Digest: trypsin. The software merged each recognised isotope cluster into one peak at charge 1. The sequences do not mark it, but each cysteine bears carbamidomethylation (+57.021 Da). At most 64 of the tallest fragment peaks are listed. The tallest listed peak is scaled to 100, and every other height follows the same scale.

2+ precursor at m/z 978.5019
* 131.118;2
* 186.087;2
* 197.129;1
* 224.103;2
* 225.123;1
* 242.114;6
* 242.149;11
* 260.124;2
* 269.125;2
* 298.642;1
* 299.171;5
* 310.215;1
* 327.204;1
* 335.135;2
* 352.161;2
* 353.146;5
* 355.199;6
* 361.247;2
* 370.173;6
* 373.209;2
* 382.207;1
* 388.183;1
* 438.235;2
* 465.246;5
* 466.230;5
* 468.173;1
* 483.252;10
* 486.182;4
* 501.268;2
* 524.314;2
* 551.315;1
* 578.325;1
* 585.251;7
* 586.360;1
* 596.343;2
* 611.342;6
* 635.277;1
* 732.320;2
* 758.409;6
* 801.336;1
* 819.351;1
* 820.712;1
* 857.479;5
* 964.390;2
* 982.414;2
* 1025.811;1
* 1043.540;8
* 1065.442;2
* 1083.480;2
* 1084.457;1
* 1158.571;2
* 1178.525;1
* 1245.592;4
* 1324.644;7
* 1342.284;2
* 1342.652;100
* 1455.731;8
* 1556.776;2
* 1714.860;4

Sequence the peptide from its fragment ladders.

The precursor sits at m/z 978.5019 with charge 2+, so the neutral mass is 1954.989 Da.

Here is the y series, read from the C-terminus and starting from water plus a proton (19.018):
y(n) 361.247: +342.229 = an open gap
y(n) 524.314: +163.067 = Y
y(n) 611.342: +87.028 = S
y(n) 758.409: +147.067 = F
y(n) 857.479: +99.070 = V
y(n) 1043.540: +186.061 = a gap that may be W, or A + D, or E + G (this step gives no order)
y(n) 1158.571: +115.031 = D
y(n) 1245.592: +87.021 = S
y(n) 1342.652: +97.060 = P
y(n) 1455.731: +113.079 = L/I
y(n) 1556.776: +101.045 = T
y(n) 1714.860: +158.084 = a gap that may be A + S, or G + T (this step gives no order)
MH+ minus the last y ion: 241.14 = a gap that may be L/I + Q (this step gives no order)

The b-ion series, read from the N-terminus, with a start of 1.007 (one proton):
b2 242.149: +241.142 = a gap that may be L/I + Q (this step gives no order)
b3 299.171: +57.022 = G
b5 501.268: +202.097 = a gap that may be A + M, or T + T (this step gives no order)

Joining the ladders at b 299.171 and y 1556.776: 101.06 = T

Reading, N- to C-terminus: [gap 241.142]GTTLPSD[gap 186.061]VFSY[gap 342.229] (unresolved stretches are given as masses). L = Leu or Ile.

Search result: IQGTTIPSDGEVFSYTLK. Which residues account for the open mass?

Gap 241.142 -> IQ (241.143)
Gap 186.061 -> GE (186.064)
Gap 342.229 -> TLK (342.227)
Calculated mass 1954.989 Da; observed 1954.989 Da.

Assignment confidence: 99%
Interpreted peaks:
361.247: y3 +TLK
524.314: y4 +Y
611.342: y5 +S
758.409: y6 +F
857.479: y7 +V
1043.540: y9 +GE
1158.571: y10 +D
1245.592: y11 +S
1342.652: y12 +P
1455.731: y13 +I
1556.776: y14 +T
1714.860: y16 +GT
242.149: b2 +IQ
299.171: b3 +G
501.268: b5 +TT
1324.644: y12-H2O
225.123: b2-NH3
382.207: b4-H2O
483.252: b5-H2O
596.343: b6-H2O
186.087: internal-QG
242.114: internal-GTT-H2O
260.124: internal-GTT
373.209: internal-GTTI
388.183: internal-QGTT
486.182: internal-PSDGE
585.251: internal-PSDGEV